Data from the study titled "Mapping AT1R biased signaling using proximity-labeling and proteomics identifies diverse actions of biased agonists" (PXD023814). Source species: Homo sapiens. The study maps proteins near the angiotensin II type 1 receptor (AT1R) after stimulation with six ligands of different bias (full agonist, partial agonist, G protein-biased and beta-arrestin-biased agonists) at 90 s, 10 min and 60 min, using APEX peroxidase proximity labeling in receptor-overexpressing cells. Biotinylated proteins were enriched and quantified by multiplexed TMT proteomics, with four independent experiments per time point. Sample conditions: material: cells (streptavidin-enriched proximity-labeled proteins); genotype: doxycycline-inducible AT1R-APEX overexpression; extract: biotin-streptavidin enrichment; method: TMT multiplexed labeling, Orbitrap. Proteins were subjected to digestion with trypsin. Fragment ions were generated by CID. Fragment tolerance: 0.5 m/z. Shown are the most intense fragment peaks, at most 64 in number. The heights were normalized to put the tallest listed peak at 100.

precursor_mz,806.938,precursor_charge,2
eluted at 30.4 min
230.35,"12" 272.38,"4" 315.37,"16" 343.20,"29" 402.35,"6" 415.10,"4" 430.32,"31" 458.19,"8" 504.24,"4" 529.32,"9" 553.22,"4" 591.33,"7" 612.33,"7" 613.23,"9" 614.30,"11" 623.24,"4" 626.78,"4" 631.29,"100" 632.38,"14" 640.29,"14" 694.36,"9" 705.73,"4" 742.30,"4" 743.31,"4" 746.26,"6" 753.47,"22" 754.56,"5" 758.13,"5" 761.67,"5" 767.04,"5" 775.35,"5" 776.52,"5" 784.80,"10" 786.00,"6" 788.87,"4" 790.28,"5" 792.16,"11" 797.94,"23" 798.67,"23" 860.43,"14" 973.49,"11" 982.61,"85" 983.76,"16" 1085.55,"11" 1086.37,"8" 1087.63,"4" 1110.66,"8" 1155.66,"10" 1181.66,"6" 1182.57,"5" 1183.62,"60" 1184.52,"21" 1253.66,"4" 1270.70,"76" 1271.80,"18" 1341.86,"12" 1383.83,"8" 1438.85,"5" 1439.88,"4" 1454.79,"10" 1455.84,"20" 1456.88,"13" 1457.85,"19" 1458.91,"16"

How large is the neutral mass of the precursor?
From (m/z − 1.00728) × 2 we get 1611.861 Da.

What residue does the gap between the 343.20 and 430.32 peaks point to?
Difference 87.12, in line with serine (S) (residue mass 87.03).

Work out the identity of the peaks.
272.38 y2 +PR, 631.29 y5 +QAC[+57.0215], 746.26 y6 +D, 860.43 y7 +N, 973.49 y8 +L, 1183.62 y10 +PL, 1270.70 y11 +S, 343.20 b1 +[+229.1629]-I, 430.32 b2 +S, 753.47 b5 +PLL, 982.61 b7 +ND, 1110.66 b8 +Q, 1181.66 b9 +A, 1341.86 b10 +C[+57.0215], 1438.85 b11 +P, 613.23 y5-H2O, 614.30 y5-NH3, 1253.66 y11-NH3, 315.37 a1, 402.35 a2, 612.33 a4, 797.94 precursor-H2O²⁺, 632.38 y5 M+1, 754.56 b5 M+1, 983.76 b7 M+1, 1184.52 y10 M+1, 1271.80 y11 M+1, 1439.88 b11 M+1

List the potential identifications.
[+229.1629]-ISPLLNDQAC[+57.0215]PR (0.99)

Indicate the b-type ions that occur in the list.
b1, b2, b5, b7, b8, b9, b10 and b11.

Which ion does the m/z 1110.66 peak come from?
m/z 1110.66: b8, the first 8 residues (ISPLLNDQ), charge 1+.

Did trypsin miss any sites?
Zero.

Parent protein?
FERM, ARHGEF and pleckstrin domain-containing protein 1 (FARP1, Q9Y4F1), residues 513 to 524.